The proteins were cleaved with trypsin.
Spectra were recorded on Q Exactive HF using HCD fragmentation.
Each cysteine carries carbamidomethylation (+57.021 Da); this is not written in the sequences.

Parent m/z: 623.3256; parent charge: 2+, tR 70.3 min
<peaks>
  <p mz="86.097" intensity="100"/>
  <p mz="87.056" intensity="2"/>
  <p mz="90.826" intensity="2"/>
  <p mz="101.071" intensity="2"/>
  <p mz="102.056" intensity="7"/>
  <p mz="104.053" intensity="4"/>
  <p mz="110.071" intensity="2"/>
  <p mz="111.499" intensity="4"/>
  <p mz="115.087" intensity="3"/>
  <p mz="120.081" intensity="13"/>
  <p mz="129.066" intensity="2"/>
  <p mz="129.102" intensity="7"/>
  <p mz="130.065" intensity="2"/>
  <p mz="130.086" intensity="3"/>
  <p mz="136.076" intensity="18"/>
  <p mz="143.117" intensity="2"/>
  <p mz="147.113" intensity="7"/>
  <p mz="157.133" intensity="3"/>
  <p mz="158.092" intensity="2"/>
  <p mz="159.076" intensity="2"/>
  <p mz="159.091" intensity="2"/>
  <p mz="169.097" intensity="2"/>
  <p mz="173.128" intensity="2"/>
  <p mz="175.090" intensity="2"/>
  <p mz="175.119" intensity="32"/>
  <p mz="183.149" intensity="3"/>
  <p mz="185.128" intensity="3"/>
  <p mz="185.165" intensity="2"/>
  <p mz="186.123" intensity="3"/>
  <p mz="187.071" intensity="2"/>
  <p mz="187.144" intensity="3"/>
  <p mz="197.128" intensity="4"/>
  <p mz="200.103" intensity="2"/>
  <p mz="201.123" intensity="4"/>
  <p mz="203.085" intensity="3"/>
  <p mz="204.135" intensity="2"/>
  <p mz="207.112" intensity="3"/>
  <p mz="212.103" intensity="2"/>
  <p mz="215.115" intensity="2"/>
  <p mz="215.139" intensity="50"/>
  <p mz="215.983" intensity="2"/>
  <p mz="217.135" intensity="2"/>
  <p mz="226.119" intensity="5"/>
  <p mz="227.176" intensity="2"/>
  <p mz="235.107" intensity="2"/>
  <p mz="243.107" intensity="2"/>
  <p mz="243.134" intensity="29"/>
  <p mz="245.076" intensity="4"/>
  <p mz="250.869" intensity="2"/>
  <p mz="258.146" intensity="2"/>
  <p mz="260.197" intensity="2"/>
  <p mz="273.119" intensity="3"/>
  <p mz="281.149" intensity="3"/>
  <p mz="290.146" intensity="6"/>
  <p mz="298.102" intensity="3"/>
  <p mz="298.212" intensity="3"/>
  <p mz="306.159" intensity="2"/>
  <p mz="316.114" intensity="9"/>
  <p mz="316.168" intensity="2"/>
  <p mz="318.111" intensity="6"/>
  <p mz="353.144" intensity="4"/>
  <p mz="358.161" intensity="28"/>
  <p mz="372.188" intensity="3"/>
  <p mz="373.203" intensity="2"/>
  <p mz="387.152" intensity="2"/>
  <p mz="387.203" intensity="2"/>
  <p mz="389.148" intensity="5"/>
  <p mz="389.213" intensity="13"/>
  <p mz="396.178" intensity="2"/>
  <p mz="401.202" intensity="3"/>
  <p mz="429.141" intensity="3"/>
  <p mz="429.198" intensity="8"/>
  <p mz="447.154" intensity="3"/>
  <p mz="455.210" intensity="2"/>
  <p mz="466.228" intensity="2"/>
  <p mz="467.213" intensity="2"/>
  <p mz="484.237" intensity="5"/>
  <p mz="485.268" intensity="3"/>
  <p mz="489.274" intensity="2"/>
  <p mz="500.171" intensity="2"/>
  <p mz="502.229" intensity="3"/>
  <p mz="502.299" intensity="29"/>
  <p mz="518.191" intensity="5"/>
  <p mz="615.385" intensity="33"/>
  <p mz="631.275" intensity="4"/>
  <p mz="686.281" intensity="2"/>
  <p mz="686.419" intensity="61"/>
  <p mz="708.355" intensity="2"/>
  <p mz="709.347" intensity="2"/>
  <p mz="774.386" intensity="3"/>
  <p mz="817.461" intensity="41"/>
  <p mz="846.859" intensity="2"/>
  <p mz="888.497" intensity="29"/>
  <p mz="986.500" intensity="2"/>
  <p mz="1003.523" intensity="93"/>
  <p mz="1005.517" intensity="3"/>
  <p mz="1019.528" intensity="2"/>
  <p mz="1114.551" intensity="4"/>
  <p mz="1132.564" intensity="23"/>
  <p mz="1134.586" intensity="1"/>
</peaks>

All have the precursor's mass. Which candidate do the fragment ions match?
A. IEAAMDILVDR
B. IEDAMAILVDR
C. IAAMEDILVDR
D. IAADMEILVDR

(B)
Ion matches (b and y): 9 for A, 14 for B, 9 for C and 9 for D.

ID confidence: confident, 99%
Marked peaks: 86.10 = L/I immonium, 102.06 = E immonium, 104.05 = M immonium, 157.13 = internal AI-CO, 158.09 = y1-NH3, 159.08 = internal DA-CO, 175.09 = internal AM-CO, 175.12 = y1, 185.13 = internal AI, 187.07 = internal DA, 203.09 = internal AM, 215.14 = a2, 227.18 = internal IL, 243.13 = b2, 245.08 = internal ED, 273.12 = y2-NH3, 290.15 = y2, 298.10 = internal EDA-H2O, 298.21 = internal AIL, 316.11 = internal EDA, 316.17 = internal MAI, 318.11 = internal DAM, 358.16 = b3, 372.19 = y3-NH3, 387.20 = internal AMAI, 389.15 = internal DAMA, 389.21 = y3, 401.20 = a4, 429.20 = b4, 447.15 = internal EDAM, 485.27 = y4-NH3, 502.30 = y4, 615.39 = y5, 631.28 = b6, 686.42 = y6, 817.46 = y7, 888.50 = y8, 986.50 = y9-NH3, 1003.52 = y9, 1114.55 = y10-H2O, 1132.56 = y10